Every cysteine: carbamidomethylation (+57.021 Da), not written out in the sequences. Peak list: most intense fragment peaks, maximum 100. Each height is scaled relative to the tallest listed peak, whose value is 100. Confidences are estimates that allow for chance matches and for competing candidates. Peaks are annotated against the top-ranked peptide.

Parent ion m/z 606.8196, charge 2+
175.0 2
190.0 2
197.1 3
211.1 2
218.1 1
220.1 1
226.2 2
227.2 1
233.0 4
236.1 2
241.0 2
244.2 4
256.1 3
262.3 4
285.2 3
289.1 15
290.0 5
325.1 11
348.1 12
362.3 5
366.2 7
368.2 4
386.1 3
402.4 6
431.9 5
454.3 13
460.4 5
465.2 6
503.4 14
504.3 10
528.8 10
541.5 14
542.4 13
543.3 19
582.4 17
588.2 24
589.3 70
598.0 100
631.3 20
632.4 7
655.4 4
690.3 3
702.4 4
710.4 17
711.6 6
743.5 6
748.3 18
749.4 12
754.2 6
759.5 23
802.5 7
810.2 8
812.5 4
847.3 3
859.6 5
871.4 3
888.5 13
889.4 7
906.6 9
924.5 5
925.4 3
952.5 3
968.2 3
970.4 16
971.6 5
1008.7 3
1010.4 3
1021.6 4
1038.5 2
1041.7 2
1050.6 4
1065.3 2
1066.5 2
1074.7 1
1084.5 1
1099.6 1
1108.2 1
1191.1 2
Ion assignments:
- y1, 175.0
- y2, 289.1
- y3, 402.4
- y4, 503.4
- y5, 631.3
- y6, 759.5
- y7, 888.5
- b2, 197.1
- b3, 325.1
- b4, 454.3
- b5, 582.4
- b6, 710.4
- b8, 924.5
- b9, 1038.5
- y7-NH3, 871.4
- b8-H2O, 906.6
- b9-NH3, 1021.6
- precursor-H2O^2+, 598.0
- y5 iso1, 632.4
- y7 iso1, 889.4
- b8 iso1, 925.4
Peptide matches:
1) [+26.0157]-LGQEQQTLNR: strong, 90%
Theoretical neutral mass: 1211.6258 Da
Precursor error: -1.0 ppm
Intensity explained: 44%
Backbone bonds with an ion: 8 of 9
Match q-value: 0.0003
Neutral mass: 1211.625 Da
Order not shown by the fragments: L1-G2

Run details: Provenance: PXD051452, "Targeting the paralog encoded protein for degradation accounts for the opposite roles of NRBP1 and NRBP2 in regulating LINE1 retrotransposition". Organism: Homo sapiens. Protein cleavage by trypsin. The fragment scans are low resolution (about ±0.5 m/z).